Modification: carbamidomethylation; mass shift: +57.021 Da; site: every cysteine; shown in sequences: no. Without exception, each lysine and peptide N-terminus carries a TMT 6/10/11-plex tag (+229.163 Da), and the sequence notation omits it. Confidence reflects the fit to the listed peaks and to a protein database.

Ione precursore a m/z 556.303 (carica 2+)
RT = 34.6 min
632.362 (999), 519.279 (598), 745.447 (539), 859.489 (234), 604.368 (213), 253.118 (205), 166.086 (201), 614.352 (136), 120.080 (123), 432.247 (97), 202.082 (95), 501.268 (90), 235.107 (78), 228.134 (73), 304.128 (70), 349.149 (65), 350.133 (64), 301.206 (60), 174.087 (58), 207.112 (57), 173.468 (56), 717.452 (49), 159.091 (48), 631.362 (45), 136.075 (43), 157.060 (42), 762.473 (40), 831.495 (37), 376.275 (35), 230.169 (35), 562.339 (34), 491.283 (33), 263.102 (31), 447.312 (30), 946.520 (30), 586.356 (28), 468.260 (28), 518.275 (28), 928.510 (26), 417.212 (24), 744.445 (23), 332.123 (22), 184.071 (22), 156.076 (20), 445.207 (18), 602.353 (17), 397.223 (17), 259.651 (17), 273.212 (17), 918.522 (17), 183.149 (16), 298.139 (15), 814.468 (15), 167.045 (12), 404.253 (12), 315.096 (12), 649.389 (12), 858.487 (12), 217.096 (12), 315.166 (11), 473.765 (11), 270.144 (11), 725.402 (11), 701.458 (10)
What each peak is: 120.080 = imm(F); 166.086 = y1; 174.087 = internal NS-CO; 184.071 = internal NS-H2O; 202.082 = internal NS; 228.134 = internal LN; 230.169 = cleaved tag; 235.107 = y2-H2O; 253.118 = y2; 273.212 = a1; 301.206 = b1; 315.166 = internal LNS; 349.149 = y3-H2O; 350.133 = y3-NH3; 404.253 = a2; 432.247 = b2; 491.283 = a3; 501.268 = b3-H2O; 519.279 = b3; 604.368 = a4; 614.352 = b4-H2O; 632.362 = b4; 717.452 = a5; 745.447 = b5; 831.495 = a6; 859.489 = b6; 918.522 = a7; 928.510 = b7-H2O; 946.520 = b7
Candidate: AMSILNSF - 0.99
Monoisotopic mass: 1110.5946 Da
Backbone bonds with an ion: 7 of 7
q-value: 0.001
Protein: Histone H2B (CTHT_0048210, G0SAY2)
Location: 72-79
Neutral mass: 1110.591 Da

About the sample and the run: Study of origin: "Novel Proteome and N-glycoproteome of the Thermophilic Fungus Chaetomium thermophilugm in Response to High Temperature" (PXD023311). Biological source: Thermochaetoides thermophila. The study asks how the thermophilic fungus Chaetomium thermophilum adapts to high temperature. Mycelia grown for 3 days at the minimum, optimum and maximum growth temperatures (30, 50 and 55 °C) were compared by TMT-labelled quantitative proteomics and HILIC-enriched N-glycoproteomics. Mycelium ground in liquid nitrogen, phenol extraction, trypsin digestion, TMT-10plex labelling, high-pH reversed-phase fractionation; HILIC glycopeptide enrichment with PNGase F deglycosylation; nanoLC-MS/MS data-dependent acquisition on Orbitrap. Conditions of this sample: strain: CGMCC 3.17990; material: mycelium; medium: CCM medium; time: 3 days growth; temperature: 30, 50 and 55 °C mixed in one TMT set; fraction: 2. The protease here was trypsin. Instrument: Q Exactive Plus (fragmentation by HCD).